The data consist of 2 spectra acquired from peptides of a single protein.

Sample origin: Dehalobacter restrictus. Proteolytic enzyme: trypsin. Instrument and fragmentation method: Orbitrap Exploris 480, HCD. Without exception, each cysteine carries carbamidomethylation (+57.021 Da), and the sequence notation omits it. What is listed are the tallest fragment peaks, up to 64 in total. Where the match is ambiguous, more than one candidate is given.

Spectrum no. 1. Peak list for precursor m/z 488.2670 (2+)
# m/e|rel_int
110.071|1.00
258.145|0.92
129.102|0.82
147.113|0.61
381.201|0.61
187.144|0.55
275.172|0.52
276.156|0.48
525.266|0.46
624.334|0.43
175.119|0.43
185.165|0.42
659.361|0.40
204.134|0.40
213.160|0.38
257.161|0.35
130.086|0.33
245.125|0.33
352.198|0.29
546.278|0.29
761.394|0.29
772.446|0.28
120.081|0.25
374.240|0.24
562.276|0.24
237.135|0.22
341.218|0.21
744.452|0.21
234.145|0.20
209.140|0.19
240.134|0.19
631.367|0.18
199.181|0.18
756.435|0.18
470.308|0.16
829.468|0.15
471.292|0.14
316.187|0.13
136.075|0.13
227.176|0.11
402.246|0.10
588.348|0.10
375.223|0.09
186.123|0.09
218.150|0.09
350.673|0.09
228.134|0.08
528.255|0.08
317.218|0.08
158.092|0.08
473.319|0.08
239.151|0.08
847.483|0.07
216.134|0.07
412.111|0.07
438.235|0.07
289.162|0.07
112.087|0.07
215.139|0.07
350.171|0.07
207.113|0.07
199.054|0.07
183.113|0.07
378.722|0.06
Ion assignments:
* 110.071 = imm(H)
* 120.081 = imm(F)
* 129.102 = y1-H2O
* 130.086 = y1-NH3
* 147.113 = y1
* 187.144 = a2
* 215.139 = b2
* 216.134 = y2-H2O
* 234.145 = y2
* 352.198 = b3
* 381.201 = y7^2
* 438.235 = y4
* 525.266 = y5
* 624.334 = y6
* 761.394 = y7
Candidate peptides:
1) TLHVSGFSK (99%)

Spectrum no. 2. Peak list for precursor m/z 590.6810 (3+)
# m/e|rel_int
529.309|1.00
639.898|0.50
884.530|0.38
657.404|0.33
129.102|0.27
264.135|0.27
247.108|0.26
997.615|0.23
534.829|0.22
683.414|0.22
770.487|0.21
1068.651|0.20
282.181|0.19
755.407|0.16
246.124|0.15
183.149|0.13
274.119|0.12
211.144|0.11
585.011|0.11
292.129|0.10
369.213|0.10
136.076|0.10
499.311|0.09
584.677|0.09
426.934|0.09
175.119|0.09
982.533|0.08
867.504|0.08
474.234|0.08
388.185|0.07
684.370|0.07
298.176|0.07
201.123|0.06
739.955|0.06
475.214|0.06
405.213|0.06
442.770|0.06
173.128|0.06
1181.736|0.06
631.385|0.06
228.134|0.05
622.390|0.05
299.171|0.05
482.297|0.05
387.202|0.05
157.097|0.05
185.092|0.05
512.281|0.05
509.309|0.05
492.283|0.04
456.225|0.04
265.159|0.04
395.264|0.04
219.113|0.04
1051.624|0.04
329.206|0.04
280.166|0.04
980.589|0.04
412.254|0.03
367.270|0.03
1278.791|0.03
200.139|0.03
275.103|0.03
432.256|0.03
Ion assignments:
* 136.076 = imm(Y)
* 157.097 = internal-SP-CO
* 173.128 = internal-LS-CO
* 175.119 = y1
* 183.149 = internal-PL-CO
* 185.092 = internal-SP
* 200.139 = internal-LN-CO
* 201.123 = internal-LS
* 211.144 = internal-PL
* 228.134 = internal-LN
* 264.135 = a2
* 265.159 = y5^2
* 274.119 = b2-H2O
* 275.103 = b2-NH3
* 280.166 = internal-LSP-H2O
* 282.181 = internal-PLA
* 292.129 = b2
* 298.176 = internal-LSP
* 299.171 = internal-ALN
* 329.206 = y6^2
* 369.213 = internal-SPLA
* 387.202 = b3-H2O
* 388.185 = b3-NH3
* 395.264 = internal-PLAL
* 405.213 = b3
* 412.254 = internal-LALN
* 432.256 = y4
* 442.770 = y8^2
* 474.234 = b4-H2O
* 475.214 = b4-NH3
* 499.311 = y9^2
* 509.309 = internal-PLALN
* 512.281 = y5-NH3
* 529.309 = y5
* 534.829 = y10^2
* 584.677 = p-H2O^3
* 585.011 = p-H2O^3 isotope
* 622.390 = internal-PLALNL
* 631.385 = y12-NH3^2
* 639.898 = y12^2
* 657.404 = y6
* 683.414 = y13^2
* 684.370 = b6-H2O
* 739.955 = y14^2
* 755.407 = b7-H2O
* 770.487 = y7
* 867.504 = y8-NH3
* 884.530 = y8
* 980.589 = y9-NH3
* 982.533 = b9-H2O
* 997.615 = y9
* 1051.624 = y10-NH3
* 1068.651 = y10
* 1181.736 = y11
* 1278.791 = y12
Candidate peptides:
1) QYLSPLALNLKPSGIR (99%)

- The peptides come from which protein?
  Aminotransferase (GQ588_09335, A0A857DJZ7).

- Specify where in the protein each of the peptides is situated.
  QYLSPLALNLKPSGIR (3-18), TLHVSGFSK (226-234).

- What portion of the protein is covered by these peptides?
  The protein has 387 residues and they cover 25 of them (6%).